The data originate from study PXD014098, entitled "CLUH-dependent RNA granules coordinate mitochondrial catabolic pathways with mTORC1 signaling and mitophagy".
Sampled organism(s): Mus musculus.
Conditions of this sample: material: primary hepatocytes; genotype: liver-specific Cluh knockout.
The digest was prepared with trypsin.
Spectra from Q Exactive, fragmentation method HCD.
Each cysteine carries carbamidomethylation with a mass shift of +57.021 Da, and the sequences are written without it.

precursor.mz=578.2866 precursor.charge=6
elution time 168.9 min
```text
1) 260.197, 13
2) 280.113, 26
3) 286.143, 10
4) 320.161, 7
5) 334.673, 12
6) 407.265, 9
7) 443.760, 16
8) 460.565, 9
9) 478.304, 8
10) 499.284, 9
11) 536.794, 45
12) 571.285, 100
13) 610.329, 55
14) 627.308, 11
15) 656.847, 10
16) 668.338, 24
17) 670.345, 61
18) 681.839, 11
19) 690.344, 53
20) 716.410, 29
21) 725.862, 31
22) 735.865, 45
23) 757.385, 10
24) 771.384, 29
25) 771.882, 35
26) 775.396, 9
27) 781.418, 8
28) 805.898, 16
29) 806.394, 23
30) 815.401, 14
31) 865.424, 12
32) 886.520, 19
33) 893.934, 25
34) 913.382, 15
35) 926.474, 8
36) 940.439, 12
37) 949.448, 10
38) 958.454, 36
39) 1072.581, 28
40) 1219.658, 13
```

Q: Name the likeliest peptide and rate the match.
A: LRDADPILRCEMASTGEVACFGEGIHTAFLK
Confidence in the match: almost certain, 99%
Could also be: none

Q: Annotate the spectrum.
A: 260.197 -> y2 | 286.143 -> b5++ | 320.161 -> internal-TAF | 334.673 -> b6++ | 407.265 -> y3 | 443.760 -> y8++ | 460.565 -> y12+++ | 478.304 -> y4 | 536.794 -> y10++ | 571.285 -> b5 | 610.329 -> y11++ | 668.338 -> b6 | 670.345 -> b11++ | 690.344 -> y12++ | 716.410 -> y6 | 725.862 -> y13++ | 735.865 -> b12++ | 771.384 -> b13++ | 771.882 -> b13++ M+1 | 775.396 -> y14++ | 781.418 -> b7 | 805.898 -> b14-H2O++ | 806.394 -> b14-NH3++ | 865.424 -> b15++ | 886.520 -> y8 | 893.934 -> b16++ | 949.448 -> b17-H2O++ | 958.454 -> b17++ | 1072.581 -> y10 | 1219.658 -> y11

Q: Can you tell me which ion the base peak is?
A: m/z 571.285, ion b5, the first 5 residues (LRDAD), charge 1+.